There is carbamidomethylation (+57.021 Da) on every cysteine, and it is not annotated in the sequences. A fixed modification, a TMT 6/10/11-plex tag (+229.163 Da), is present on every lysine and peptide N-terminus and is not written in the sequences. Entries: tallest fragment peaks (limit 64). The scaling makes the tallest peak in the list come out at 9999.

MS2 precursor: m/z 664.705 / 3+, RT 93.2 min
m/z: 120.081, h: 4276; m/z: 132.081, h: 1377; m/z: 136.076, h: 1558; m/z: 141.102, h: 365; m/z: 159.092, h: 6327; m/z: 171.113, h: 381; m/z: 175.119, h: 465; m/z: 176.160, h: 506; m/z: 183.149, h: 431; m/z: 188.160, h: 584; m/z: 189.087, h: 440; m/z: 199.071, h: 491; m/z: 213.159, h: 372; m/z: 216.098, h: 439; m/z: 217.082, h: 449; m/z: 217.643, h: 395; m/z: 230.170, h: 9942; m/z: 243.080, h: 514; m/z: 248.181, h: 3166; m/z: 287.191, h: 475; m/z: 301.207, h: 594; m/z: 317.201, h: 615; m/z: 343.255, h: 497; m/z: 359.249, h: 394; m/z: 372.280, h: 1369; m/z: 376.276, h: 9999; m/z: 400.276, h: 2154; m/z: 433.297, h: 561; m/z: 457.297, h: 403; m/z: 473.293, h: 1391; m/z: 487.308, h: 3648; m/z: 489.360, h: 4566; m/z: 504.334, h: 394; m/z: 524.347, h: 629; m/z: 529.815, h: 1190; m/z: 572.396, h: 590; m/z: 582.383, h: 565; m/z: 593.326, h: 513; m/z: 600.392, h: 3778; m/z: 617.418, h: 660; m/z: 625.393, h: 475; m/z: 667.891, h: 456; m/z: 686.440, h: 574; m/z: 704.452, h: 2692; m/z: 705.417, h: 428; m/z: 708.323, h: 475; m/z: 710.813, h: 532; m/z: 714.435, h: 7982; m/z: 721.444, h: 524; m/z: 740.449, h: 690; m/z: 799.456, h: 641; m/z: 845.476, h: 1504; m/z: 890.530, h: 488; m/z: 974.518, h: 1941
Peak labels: 376.276 is y1, 230.170 is whole tag, 714.435 is b5, 159.092 is imm(W), 489.360 is y2, 600.392 is b4, 487.308 is b3, 704.452 is y4, 400.276 is b2, 974.518 is b7, 845.476 is b6, 372.280 is a2, 617.418 is y3, 572.396 is a4, 686.440 is y4-H2O, 582.383 is b4-H2O, 890.530 is y5, 287.191 is b1, 216.098 is internal SQ, 359.249 is y1-NH3
Candidates: {"GISLNMEQWSQLK": 0.99}
Modifications: only the fixed ones; Chemical formula: C83[13C]8H148N20[15N]2O25S; Monoisotopic mass: 1991.0916 Da; Share of listed intensity explained: 69%; Bond coverage: 12 of 12; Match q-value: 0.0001; Protein: Activated RNA polymerase II transcriptional coactivator p15 (Sub1, P11031); Taxon: Mus musculus; Neutral mass: 1991.093 Da

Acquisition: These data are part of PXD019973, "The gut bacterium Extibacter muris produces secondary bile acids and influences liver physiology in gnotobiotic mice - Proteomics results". Organism: Mus musculus. Sample details: material: liver. The digesting enzyme was trypsin. Measurements were performed with Q Exactive HF as the instrument.